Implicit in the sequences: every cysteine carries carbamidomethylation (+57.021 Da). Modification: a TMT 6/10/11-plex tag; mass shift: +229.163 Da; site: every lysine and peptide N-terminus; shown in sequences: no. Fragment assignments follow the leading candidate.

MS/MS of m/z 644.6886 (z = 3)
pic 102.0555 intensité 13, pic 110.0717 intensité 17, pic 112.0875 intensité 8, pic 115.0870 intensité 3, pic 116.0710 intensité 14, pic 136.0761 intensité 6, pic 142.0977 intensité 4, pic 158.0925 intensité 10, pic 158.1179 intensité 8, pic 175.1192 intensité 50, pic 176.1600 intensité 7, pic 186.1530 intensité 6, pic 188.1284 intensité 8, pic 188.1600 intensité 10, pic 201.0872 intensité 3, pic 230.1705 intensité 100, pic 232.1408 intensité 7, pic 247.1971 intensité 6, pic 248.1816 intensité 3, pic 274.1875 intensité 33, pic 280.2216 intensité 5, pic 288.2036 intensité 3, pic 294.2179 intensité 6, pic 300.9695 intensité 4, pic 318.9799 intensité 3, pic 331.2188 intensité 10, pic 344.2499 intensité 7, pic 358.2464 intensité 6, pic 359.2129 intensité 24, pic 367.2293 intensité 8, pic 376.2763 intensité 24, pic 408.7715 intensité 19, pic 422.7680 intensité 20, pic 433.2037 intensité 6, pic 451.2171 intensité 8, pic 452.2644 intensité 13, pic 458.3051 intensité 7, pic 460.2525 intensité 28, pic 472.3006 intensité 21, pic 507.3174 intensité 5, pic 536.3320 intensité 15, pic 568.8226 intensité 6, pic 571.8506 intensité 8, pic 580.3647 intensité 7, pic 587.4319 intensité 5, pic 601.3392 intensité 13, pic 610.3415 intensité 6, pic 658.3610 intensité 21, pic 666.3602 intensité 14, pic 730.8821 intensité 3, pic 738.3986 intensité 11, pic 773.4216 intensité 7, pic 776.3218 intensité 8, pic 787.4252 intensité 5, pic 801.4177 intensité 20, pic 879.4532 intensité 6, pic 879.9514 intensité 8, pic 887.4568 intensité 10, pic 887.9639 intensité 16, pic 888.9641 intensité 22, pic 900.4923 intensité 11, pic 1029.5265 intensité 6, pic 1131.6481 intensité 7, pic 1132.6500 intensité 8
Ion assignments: 175.1192: y1, 452.2644: y5^2+, 666.3602: y9^2+, 730.8821: y10^2+, 787.4252: y11^2+, 359.2129: b1, 472.3006: b2, 601.3392: b3, 658.3610: b4, 801.4177: b5, 900.4923: b6, 1029.5265: b7, 158.0925: y1-NH3, 331.2188: a1, 773.4216: a5, 102.0555: imm(E), 112.0875: imm(R-NH3), 230.1705: tag ion
Ranked matches:
* ELEGE[Methyl]VENEQKR, probability 0.90
Modified residues: methylation on E5
Formula: C76[13C]8H140N20[15N]2O29
Cleavages seen: 8 of 11
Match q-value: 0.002
Precursor neutral mass: 1931.044 Da
Order not fixed by the main ion series: N8-K11

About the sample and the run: The sample was obtained from Mus musculus. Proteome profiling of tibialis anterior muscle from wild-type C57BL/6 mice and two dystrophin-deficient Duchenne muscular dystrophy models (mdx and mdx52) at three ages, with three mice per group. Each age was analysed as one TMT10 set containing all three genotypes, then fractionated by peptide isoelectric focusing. Sample details: strain: C57BL/6 background; material: tibialis anterior muscle; health: mixed: healthy and Duchenne muscular dystrophy models; time: 80 weeks of age; multiplexed genotypes: wild type, mdx, mdx52 (3 mice each); fraction: IEF fraction 60. The peptides result from digestion with trypsin. How were the spectra acquired? On Q Exactive, using HCD.